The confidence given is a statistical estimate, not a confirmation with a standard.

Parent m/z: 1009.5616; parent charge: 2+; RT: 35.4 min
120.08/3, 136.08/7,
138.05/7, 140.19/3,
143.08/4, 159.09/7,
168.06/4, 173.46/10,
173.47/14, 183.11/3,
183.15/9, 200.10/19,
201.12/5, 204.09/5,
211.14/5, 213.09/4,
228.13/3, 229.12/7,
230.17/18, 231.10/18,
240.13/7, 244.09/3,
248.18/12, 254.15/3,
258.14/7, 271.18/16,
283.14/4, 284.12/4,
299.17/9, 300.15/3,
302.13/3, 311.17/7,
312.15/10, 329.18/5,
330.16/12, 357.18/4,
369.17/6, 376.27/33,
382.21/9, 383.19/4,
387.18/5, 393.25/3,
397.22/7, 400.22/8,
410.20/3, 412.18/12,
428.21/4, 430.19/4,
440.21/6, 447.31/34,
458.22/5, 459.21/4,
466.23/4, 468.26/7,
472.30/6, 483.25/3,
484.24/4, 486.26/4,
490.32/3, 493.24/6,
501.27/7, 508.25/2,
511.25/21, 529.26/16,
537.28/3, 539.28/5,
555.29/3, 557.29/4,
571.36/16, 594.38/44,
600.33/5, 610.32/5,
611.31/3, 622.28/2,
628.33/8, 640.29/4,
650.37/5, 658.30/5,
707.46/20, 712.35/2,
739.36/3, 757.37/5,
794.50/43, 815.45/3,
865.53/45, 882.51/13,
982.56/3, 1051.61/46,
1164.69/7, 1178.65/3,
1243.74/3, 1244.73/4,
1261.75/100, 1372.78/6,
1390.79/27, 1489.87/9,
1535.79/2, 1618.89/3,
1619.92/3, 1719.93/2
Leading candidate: AAGVTEVEPIWASLFAK[+229.1629], probability 99%
Error: -0.0 ppm
Share of listed intensity explained: 74%
Cleavages seen: 15 of 16
Protein match: Large ribosomal subunit protein P1 (CTHT_0063710, G0SEG9)
Protein positions: 33-49
Species: Chaetomium thermophilum
Observed mass: 2017.109 Da
Stretches of unproven order: none
Peak annotations: 376.27: y(1) +K[+229.1629], 447.31: y(2) +A, 594.38: y(3) +F, 707.46: y(4) +L, 794.50: y(5) +S, 865.53: y(6) +A, 1051.61: y(7) +W, 1164.69: y(8) +I, 1261.75: y(9) +P, 1390.79: y(10) +E, 1489.87: y(11) +V, 1618.89: y(12) +E, 143.08: b(2) +AA, 200.10: b(3) +G, 299.17: b(4) +V, 400.22: b(5) +T, 529.26: b(6) +E, 628.33: b(7) +V, 757.37: b(8) +E, 1243.74: y(9)-H2O, 1372.78: y(10)-H2O, 382.21: b(5)-H2O, 511.25: b(6)-H2O, 610.32: b(7)-H2O, 739.36: b(8)-H2O, 271.18: a(4), 501.27: a(6), 600.33: a(7), 183.11: internal VT-H2O, 183.15: internal PI-CO, 201.12: internal VT, 211.14: internal PI, 213.09: internal TE-H2O, 228.13: internal AGV, 229.12: internal EV, 231.10: internal TE, 240.13: internal GVT-H2O, 258.14: internal GVT, 312.15: internal VTE-H2O, 329.18: internal AGVT, 330.16: internal VTE, 387.18: internal GVTE, 397.22: internal PIW, 459.21: internal TEVE, 468.26: internal PIWA, 555.29: internal PIWAS, 120.08: imm(F), 159.09: imm(W), 230.17: cleaved tag, 1244.73: y(9)-H2O 13C

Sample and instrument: Organism of origin: Thermochaetoides thermophila. Experimental condition: strain: CGMCC 3.17990; material: mycelium; medium: CCM medium; time: 3 days growth; temperature: 30, 50 and 55 °C mixed in one TMT set; fraction: 9. The digestion used trypsin. Instrument: Q Exactive Plus (fragmentation by HCD).